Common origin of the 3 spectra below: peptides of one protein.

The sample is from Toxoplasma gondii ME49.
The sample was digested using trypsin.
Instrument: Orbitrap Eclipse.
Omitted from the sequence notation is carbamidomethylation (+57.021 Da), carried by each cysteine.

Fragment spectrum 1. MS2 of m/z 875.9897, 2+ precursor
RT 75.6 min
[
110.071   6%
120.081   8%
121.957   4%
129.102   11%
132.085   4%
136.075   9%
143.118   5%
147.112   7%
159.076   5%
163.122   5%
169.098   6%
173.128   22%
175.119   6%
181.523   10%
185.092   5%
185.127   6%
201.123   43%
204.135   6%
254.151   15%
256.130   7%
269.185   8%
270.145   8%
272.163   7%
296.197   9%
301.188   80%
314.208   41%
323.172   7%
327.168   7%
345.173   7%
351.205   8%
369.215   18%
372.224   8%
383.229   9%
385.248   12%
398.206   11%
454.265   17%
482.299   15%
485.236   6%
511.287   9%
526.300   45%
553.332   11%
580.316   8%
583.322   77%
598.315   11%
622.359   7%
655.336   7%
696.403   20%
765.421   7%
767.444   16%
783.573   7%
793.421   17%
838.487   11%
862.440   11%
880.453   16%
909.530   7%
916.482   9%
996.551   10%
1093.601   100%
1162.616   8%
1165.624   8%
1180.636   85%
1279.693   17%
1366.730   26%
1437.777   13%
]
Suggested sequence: SLLASVSPSAAALGPGAPGK (confidence 99%)
Peak identities: y1-H2O at 129.102, y1 at 147.112, int(AS) at 159.076, int(AP) at 169.098, a2 at 173.128, int(SP) at 185.092, b2 at 201.123, y2 at 204.135, int(LAS-H2O) at 254.151, int(PSA) at 256.130, int(LAS) at 272.163, b3-H2O at 296.197, y3 at 301.188, b3 at 314.208, int(PGAP) at 323.172, int(PSAA) at 327.168, y4 at 372.224, b4 at 385.248, int(PSAAA) at 398.206, b5-H2O at 454.265, int(PSAAAL) at 511.287, y6 at 526.300, b6-H2O at 553.332, y7 at 583.322, y8 at 696.403, y9 at 767.444, y10 at 838.487, y12 at 996.551, y13 at 1093.601, y14-H2O at 1162.616, y14 at 1180.636, y15 at 1279.693, y16 at 1366.730, y17 at 1437.777

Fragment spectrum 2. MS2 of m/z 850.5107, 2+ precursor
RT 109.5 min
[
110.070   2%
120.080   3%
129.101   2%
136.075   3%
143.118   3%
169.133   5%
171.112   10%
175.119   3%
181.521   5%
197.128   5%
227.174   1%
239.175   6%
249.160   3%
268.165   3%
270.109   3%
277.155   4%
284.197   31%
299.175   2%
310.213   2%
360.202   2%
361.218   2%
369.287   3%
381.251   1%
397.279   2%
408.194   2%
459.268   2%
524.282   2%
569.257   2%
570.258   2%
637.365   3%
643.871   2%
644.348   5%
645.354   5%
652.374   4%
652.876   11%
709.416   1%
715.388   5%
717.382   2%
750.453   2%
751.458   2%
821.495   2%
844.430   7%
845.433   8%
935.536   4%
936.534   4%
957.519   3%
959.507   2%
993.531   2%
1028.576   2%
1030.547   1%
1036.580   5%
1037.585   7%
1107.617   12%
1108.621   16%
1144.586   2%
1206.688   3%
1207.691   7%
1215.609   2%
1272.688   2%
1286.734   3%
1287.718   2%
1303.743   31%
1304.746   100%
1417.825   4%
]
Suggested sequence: GLLLPVATNALLYSVR (confidence 99%)
Peak identities: Y immonium at 136.075, a2 at 143.118, b2 at 171.112, y1 at 175.119, int(PVA) at 268.165, b3 at 284.197, int(LPV) at 310.213, y3 at 361.218, a4 at 369.287, int(LPVA) at 381.251, b4 at 397.279, y8-H2O 2+ at 459.268, y4 at 524.282, y5 at 637.365, y12-NH3 2+ at 643.871, y12 2+ at 652.374, y6 at 750.453, y7 at 821.495, y8 at 935.536, y9 at 1036.580, y10 at 1107.617, y10 iso1 at 1108.621, y11 at 1206.688, y12-NH3 at 1286.734, y12 at 1303.743
Likely interfering peptide: LYMVAEPFPDGLADAIEAGQVNAR [z=3] - b2 at 277.155, y3 at 360.202, b3 at 408.194, y6 at 644.348, y7 at 715.388, y8 at 844.430, y9 at 957.519

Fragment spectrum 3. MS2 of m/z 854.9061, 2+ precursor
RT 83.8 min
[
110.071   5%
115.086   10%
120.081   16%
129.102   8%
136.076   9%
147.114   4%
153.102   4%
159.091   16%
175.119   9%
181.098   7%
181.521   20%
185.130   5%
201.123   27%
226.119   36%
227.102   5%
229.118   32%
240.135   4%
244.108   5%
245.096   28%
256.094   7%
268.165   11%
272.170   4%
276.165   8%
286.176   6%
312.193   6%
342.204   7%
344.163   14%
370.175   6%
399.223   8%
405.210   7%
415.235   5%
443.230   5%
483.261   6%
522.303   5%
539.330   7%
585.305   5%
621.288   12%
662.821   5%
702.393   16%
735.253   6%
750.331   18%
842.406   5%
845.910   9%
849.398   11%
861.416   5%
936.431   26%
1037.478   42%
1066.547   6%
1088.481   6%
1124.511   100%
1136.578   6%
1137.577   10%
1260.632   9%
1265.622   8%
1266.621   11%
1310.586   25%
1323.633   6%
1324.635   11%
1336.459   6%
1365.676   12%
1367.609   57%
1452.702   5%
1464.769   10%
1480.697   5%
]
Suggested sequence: DLLGWSTSVESEETR (confidence 99%)
Peak identities: W immonium at 159.091, y1 at 175.119, a2 at 201.123, b2 at 229.118, int(GW) at 244.108, y2 at 276.165, b3 at 342.204, b4 at 399.223, y3 at 405.210, b5 at 585.305, y5 at 621.288, y6 at 750.331, b8-H2O at 842.406, precursor-H2O 2+ at 845.910, y7 at 849.398, y8 at 936.431, y9 at 1037.478, y10 at 1124.511, y11 at 1310.586, y12 at 1367.609, y13 at 1480.697

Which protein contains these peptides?
AP2 domain transcription factor AP2X-1 (AP2X1, S8G6D4).

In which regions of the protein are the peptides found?
SLLASVSPSAAALGPGAPGK (436-455), DLLGWSTSVESEETR (784-798), GLLLPVATNALLYSVR (826-841).

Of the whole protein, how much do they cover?
The peptides include 51 of the 1292 residues of the protein (4%).